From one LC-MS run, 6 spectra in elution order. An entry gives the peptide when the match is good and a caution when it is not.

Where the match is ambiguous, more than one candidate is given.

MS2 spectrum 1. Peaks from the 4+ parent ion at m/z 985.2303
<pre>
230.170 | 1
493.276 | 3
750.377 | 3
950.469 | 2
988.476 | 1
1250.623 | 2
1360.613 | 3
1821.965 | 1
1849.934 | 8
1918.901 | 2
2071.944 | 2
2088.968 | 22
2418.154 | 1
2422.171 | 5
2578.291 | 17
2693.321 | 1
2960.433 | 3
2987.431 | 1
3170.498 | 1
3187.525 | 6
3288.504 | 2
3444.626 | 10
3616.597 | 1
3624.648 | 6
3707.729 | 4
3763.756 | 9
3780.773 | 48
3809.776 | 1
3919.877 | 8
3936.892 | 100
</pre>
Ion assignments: 493.276 [b_2+] | 750.377 [b_5+] | 950.469 [y_10+] | 1250.623 [y_13+] | 1360.613 [b_12+] | 1849.934 [b_14+] | 1918.901 [y_20+] | 2071.944 [y_22-NH3+] | 2088.968 [y_22+] | 2578.291 [y_24+] | 2693.321 [y_25+] | 3170.498 [y_31-H2O+] | 3763.756 [b_35+]
Peptide: [TMTpro]-GMP[Oxidation]GSPGGP[Oxidation]GNDGK[TMTpro]P[Oxidation]GPP[Oxidation]GSQGESGRP[Oxidation]GPP[Oxidation]GPSGPR
Conf.: 0.15
Not ruled out: [TMTpro]-GMP[Oxidation]GSP[Oxidation]GGPGNDGK[TMTpro]P[Oxidation]GPP[Oxidation]GSQGESGRP[Oxidation]GPP[Oxidation]GPSGPR (confidence 0.15)
Too few site-determining ions to place the modification firmly.

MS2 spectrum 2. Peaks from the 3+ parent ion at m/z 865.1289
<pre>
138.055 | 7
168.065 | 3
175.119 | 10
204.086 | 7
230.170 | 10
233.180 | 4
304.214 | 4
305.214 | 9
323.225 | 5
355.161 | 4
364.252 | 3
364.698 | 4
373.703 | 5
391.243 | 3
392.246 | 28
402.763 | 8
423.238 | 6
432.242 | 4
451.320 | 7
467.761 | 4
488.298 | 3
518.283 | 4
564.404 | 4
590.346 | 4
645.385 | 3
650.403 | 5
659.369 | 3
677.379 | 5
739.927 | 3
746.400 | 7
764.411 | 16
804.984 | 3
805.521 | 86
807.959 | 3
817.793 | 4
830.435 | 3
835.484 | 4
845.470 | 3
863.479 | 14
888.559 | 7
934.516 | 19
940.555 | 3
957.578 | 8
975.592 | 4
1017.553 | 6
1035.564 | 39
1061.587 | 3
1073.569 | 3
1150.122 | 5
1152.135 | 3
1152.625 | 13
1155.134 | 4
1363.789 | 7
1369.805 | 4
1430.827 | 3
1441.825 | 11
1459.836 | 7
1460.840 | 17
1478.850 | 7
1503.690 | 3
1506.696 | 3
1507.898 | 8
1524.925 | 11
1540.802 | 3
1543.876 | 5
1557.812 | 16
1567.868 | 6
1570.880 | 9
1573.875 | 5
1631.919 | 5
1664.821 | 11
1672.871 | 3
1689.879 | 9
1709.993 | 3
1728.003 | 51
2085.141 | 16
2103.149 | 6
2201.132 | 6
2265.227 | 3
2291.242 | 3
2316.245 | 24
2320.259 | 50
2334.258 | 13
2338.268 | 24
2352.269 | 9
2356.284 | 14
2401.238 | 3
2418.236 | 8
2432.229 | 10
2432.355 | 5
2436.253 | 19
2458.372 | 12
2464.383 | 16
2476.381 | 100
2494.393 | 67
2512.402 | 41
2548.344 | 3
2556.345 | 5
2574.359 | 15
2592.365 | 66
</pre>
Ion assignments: 175.119 [y_1+] | 304.214 [y_2++] | 305.214 [intact tag] | 364.252 [a_1+] | 392.246 [b_1+] | 488.298 [y_6-H3PO4++] | 590.346 [b_3+] | 659.369 [b_4-H2O+] | 677.379 [b_4+] | 746.400 [b_5-H2O+] | 764.411 [b_5+] | 805.521 [y_4+] | 830.435 [y_12++] | 835.484 [a_6+] | 845.470 [b_6-H2O+] | 863.479 [b_6+] | 888.559 [y_5-H3PO4+] | 934.516 [b_7+] | 975.592 [y_6-H3PO4+] | 1017.553 [b_8-H2O+] | 1035.564 [b_8+] | 1073.569 [y_6+] | 1363.789 [y_10-H3PO4+] | 1460.840 [y_11-H3PO4+] | 1540.802 [y_11-H2O+] | 2401.238 [b_18-H2O+]
Peptide: [TMTpro]-SPTSSVATPSSTIST[Phospho]PTK[TMTpro]R
Conf.: 0.95
Not ruled out: [TMTpro]-SPTSSVATPSSTIS[Phospho]TPTK[TMTpro]R (confidence 0.05)
Too few site-determining ions to place the modification firmly.
PTMs: a TMTpro tag on the N-terminus, phosphorylation on T15 and a TMTpro tag on K18 | Share of listed intensity explained: 26% | Source protein: Connector enhancer of kinase suppressor of ras 2 (Cnksr2, Q9Z1T4) | Taxon: Rattus norvegicus

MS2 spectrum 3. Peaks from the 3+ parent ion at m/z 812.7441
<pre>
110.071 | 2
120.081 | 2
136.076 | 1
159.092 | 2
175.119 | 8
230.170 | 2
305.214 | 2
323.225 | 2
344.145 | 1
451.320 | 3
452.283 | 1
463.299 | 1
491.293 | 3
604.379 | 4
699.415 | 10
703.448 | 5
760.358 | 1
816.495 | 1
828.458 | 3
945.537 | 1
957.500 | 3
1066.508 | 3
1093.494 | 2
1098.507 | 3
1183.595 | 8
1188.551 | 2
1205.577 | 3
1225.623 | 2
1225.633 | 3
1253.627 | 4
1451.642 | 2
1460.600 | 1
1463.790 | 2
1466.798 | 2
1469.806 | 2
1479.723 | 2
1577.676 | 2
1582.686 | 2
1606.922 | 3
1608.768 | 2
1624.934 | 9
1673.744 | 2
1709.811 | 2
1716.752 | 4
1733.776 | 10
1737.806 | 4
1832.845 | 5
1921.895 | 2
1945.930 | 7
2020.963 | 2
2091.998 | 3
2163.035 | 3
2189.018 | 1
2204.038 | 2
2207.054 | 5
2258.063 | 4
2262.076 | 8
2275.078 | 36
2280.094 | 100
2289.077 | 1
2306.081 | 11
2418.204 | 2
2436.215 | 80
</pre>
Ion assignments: 159.092 [immonium W] | 175.119 [y_1+] | 305.214 [intact tag] | 463.299 [a_1+] | 491.293 [b_1+] | 604.379 [b_2+] | 699.415 [y_7+] | 703.448 [b_3+] | 828.458 [y_8+] | 957.500 [y_9+] | 1183.595 [y_11+] | 1225.633 [a_9+] | 1253.627 [b_9+] | 1479.723 [b_11+] | 1608.768 [b_12+] | 1709.811 [a_13+] | 1716.752 [y_17-NH3+] | 1733.776 [y_17+] | 1737.806 [b_13+] | 1832.845 [y_18+] | 1921.895 [b_15+] | 1945.930 [y_19+] | 2020.963 [b_16+] | 2091.998 [b_17+] | 2163.035 [b_18+] | 2436.215 [precursor+]
Peptide: [TMTpro]-WIVPGGGMEPEEEPSVAAVR with a sodium ion in place of a proton (+21.982 Da) (unlocalised)
Conf.: 0.90
Not ruled out: none in contention
Source protein: Diphosphoinositol polyphosphate phosphohydrolase 1 (Nudt3, Q566C7) | Taxon: Rattus norvegicus

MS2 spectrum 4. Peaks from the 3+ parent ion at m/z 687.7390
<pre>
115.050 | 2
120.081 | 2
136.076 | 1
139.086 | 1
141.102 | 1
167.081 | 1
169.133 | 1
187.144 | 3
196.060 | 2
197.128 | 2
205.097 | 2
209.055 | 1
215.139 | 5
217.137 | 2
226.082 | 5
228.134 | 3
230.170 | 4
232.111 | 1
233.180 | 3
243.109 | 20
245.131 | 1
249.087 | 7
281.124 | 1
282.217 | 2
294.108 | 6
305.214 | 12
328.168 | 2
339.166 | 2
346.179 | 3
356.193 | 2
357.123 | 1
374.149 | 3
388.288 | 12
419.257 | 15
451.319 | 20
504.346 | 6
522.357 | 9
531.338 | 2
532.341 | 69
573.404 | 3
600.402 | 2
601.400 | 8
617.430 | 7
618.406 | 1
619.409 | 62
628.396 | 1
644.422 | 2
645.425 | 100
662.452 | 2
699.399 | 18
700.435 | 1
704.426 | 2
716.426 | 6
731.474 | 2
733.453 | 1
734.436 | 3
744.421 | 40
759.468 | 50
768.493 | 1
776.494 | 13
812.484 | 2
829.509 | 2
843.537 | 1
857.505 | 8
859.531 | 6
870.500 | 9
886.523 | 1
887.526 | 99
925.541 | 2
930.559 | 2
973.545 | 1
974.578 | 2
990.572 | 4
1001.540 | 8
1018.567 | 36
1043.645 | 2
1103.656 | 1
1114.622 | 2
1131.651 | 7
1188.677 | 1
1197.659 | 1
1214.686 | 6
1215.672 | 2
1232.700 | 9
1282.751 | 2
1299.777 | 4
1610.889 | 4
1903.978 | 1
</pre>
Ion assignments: 187.144 [LT-CO internal] | 197.128 [LT-H2O internal] | 215.139 [LT internal] | 217.137 [ML-CO internal] | 228.134 [IN internal] | 243.109 [NQ internal] | 245.131 [ML internal] | 305.214 [intact tag] | 328.168 [MLT-H2O internal] | 346.179 [MLT internal] | 356.193 [INQ internal] | 374.149 [NQM internal] | 419.257 [b_1+] | 451.319 [y_1+] | 504.346 [a_2+] | 522.357 [y_2+] | 532.341 [b_2+] | 601.400 [y_3-H2O+] | 617.430 [a_3+] | 619.409 [y_3+] | 628.396 [b_3-NH3+] | 645.425 [b_3+] | 699.399 [y_4-NH3+] | 716.426 [y_4+] | 731.474 [a_4+] | 759.468 [b_4+] | 812.484 [y_5-NH3+] | 829.509 [y_5+] | 859.531 [a_5+] | 870.500 [b_5-NH3+] | 887.526 [b_5+] | 930.559 [y_6+] | 990.572 [a_6+] | 1001.540 [b_6-NH3+] | 1018.567 [b_6+] | 1043.645 [y_7+] | 1103.656 [a_7+] | 1114.622 [b_7-NH3+] | 1131.651 [b_7+] | 1214.686 [b_8-H2O+] | 1215.672 [b_8-NH3+] | 1232.700 [b_8+] | 1610.889 [b_12+]
Peptide: [TMTpro]-NLINQMLTIN[Ammonia-loss]PAK[TMTpro]
Conf.: 0.75
Not ruled out: none in contention

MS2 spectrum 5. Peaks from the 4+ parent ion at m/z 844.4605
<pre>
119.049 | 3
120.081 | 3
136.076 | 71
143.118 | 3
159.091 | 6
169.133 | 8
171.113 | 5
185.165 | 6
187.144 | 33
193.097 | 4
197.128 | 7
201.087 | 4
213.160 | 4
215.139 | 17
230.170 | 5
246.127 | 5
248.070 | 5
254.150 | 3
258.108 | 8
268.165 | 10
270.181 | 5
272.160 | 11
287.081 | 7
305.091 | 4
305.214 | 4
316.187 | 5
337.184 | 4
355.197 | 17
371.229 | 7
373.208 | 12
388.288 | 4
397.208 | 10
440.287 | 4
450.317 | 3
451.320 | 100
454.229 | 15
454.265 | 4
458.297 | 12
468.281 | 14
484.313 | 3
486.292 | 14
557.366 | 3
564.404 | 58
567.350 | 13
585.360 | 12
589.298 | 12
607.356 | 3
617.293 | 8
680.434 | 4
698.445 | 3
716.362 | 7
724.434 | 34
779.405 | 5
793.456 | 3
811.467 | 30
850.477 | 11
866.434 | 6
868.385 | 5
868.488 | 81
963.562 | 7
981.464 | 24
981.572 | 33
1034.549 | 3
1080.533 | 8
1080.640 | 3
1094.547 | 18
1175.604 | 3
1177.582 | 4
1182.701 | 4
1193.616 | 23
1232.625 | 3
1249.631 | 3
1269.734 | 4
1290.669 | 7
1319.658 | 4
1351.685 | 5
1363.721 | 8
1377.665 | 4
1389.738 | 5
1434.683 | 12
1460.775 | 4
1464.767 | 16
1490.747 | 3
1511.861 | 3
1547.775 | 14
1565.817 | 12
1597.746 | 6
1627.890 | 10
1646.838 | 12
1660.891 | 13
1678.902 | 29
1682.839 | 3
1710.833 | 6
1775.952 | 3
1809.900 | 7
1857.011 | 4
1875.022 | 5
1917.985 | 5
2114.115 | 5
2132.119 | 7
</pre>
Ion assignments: 136.076 [immonium Y] | 143.118 [GI-CO internal] | 171.113 [GI internal] | 185.165 [IV-CO internal] | 187.144 [a_2+] | 197.128 [b_2-H2O+] | 201.087 [AE internal] | 213.160 [IV internal] | 215.139 [b_2+] | 248.070 [SC[Carbamidomethyl] internal] | 254.150 [LTG-H2O internal] | 258.108 [AEG internal] | 268.165 [PVA internal] | 270.181 [GIV internal] | 272.160 [LTG internal] | 287.081 [GSC[Carbamidomethyl]-H2O internal] | 305.091 [GSC[Carbamidomethyl] internal] | 305.214 [intact tag] | 316.187 [b_3+] | 355.197 [b_4-H2O+] | 371.229 [TGIV internal] | 373.208 [b_4+] | 397.208 [PVAE internal] | 451.320 [y_1+] | 454.229 [PVAEG internal] | 458.297 [a_5+] | 468.281 [b_5-H2O+] | 486.292 [b_5+] | 557.366 [a_6+] | 564.404 [y_2+] | 567.350 [b_6-H2O+] | 585.360 [b_6+] | 617.293 [PVAEGY internal] | 680.434 [b_7-H2O+] | 698.445 [b_7+] | 724.434 [y_3+] | 793.456 [y_4-H2O+] | 811.467 [y_4+] | 850.477 [y_5-H2O+] | 868.488 [y_5+] | 963.562 [y_6-H2O+] | 981.572 [y_6+] | 1080.640 [y_7+] | 1565.817 [b_16+] | 1660.891 [b_17-H2O+] | 1678.902 [b_17+] | 1775.952 [b_18+] | 1857.011 [b_19-H2O+] | 1875.022 [b_19+] | 2114.115 [b_22-H2O+] | 2132.119 [b_22+]
Peptide: TLTGIVIDSGDGVTHVIPVAEGYVIGSC[Carbamidomethyl]IK[TMTpro]
Conf.: 0.99
Not ruled out: none in contention
PTMs: carbamidomethylation on C28 and a TMTpro tag on K30 | Share of listed intensity explained: 71% | Source protein: Actin related protein 3B (Actr3b, A0ABK0LJX9) | Taxon: Rattus norvegicus

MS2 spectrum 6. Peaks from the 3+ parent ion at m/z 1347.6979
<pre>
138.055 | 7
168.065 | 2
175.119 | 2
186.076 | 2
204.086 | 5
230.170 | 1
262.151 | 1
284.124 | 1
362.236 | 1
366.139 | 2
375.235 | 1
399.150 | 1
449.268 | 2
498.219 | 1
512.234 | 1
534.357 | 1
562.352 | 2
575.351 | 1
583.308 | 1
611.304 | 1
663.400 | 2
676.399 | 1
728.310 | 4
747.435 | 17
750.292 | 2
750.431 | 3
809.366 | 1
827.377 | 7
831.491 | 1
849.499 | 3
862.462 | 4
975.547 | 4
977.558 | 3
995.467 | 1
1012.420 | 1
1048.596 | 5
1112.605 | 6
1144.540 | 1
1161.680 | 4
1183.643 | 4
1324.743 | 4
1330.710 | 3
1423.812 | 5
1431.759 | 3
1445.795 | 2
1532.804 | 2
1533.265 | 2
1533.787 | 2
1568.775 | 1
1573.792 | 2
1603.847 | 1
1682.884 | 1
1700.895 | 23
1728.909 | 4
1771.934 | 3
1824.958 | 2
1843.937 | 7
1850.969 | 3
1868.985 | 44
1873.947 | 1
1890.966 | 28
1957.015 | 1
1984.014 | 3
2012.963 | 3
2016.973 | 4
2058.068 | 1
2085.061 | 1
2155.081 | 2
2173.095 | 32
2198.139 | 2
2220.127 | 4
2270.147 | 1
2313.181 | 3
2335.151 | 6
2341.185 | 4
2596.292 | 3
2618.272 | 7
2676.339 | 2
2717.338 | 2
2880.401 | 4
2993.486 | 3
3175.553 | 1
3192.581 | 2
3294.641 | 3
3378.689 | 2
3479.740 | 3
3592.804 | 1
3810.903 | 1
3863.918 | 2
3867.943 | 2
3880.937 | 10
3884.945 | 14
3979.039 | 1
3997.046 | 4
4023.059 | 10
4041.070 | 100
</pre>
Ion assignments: 175.119 [y_1+] | 262.151 [y_2+] | 284.124 [DPA internal] | 362.236 [b_1+] | 375.235 [y_3+] | 449.268 [b_2+] | 534.357 [a_3+] | 562.352 [b_3+] | 575.351 [y_5+] | 663.400 [b_4+] | 676.399 [y_6+] | 747.435 [y_7+] | 750.431 [b_5+] | 831.491 [b_6-H2O+] | 849.499 [b_6+] | 862.462 [y_8+] | 975.547 [y_9+] | 977.558 [b_7+] | 1048.596 [b_8+] | 1112.605 [y_10+] | 1161.680 [b_9+] | 1183.643 [y_11+] | 1324.743 [b_10+] | 1330.710 [y_12+] | 1423.812 [b_11+] | 1431.759 [y_13+] | 1532.804 [y_14+] | 1603.847 [y_15+] | 1682.884 [y_16-H2O+] | 1700.895 [y_16+] | 1728.909 [b_14+] | 1771.934 [y_17+] | 1843.937 [b_15+] | 1850.969 [y_18-H2O+] | 1868.985 [y_18+] | 1957.015 [b_16+] | 1984.014 [y_19+] | 2058.068 [b_17+] | 2085.061 [y_20+] | 2155.081 [b_18-H2O+] | 2173.095 [b_18+] | 2198.139 [y_21+] | 2270.147 [b_19+] | 2313.181 [y_22+] | 2341.185 [b_20+] | 2618.272 [y_25+] | 2717.338 [y_26+] | 2880.401 [y_27+] | 2993.486 [y_28+] | 3175.553 [y_30-NH3+] | 3192.581 [y_30+] | 3294.641 [b_29+] | 3378.689 [y_32+] | 3479.740 [y_33+] | 3592.804 [y_34+] | 4041.070 [precursor+]
Peptide: [TMTpro]-GSITSVQAIYVPADDLTDPAPATTFAHLDATTVLSR with a sodium ion in place of a proton (+21.982 Da); the site is not settled
Conf.: 0.90
Not ruled out: none in contention

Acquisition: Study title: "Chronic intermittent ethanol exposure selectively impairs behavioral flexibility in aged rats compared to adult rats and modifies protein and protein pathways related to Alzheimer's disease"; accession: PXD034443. The biological material was derived from Rattus norvegicus. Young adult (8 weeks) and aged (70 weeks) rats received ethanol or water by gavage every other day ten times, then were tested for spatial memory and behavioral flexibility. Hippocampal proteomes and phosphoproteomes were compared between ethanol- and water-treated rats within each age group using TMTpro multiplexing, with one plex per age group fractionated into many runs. Experimental condition: material: hippocampus; time: young adult (8 weeks old at start); tmt mix: ethanol gavage and water gavage rats; fraction: 24. Enzyme used for proteolysis: trypsin. Instrument = Q Exactive HF.